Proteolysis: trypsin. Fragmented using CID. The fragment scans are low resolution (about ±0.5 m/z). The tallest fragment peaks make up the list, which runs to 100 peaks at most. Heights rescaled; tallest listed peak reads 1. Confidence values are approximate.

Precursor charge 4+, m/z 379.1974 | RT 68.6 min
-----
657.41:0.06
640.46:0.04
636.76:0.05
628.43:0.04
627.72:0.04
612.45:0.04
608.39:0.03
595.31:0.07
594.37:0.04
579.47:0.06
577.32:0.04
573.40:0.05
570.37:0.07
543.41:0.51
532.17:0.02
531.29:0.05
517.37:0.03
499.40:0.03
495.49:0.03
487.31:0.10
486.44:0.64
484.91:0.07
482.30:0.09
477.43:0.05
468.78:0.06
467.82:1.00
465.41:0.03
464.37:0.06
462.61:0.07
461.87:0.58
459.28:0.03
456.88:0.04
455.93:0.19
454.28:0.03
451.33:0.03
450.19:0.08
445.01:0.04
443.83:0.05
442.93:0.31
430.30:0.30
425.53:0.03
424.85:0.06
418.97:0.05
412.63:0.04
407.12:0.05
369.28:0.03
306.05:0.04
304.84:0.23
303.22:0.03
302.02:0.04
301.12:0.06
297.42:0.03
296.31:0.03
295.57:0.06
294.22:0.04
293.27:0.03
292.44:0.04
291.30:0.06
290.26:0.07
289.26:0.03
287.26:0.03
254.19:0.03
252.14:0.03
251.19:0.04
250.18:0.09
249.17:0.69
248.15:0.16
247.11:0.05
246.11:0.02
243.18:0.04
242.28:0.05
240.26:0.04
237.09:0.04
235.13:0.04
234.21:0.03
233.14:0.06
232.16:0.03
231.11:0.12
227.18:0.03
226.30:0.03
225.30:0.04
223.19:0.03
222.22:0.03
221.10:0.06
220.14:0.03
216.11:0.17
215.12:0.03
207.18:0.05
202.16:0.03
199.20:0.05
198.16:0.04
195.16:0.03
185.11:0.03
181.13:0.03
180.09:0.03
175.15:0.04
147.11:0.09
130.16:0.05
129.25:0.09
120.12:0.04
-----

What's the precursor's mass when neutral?
1512.760 Da; that is (m/z − 1.00728) times 4.

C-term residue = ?
Residue: lysine (K).

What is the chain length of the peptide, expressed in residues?
Residues: 13.

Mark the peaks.
147.11 y1 +K, 450.19 y3 +FR, 608.39 y5 +SA, 304.84 y5^2, 442.93 y7^2 +FE, 486.44 y8^2 +S, 467.82 y12^3, 543.41 b5, 129.25 y1-H2O, 120.12 immonium F, 451.33 y3 M+1

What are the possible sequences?
IKDGESFESAFRK (confidence 99%)

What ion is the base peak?
mz=467.82; ion=y12^3; description=the last 12 residues (KDGESFESAFRK), charge 3+

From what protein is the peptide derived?
Small ribosomal subunit protein bS21 (rpsU, Q6MR60, Bdellovibrio bacteriovorus), residues 6 to 18.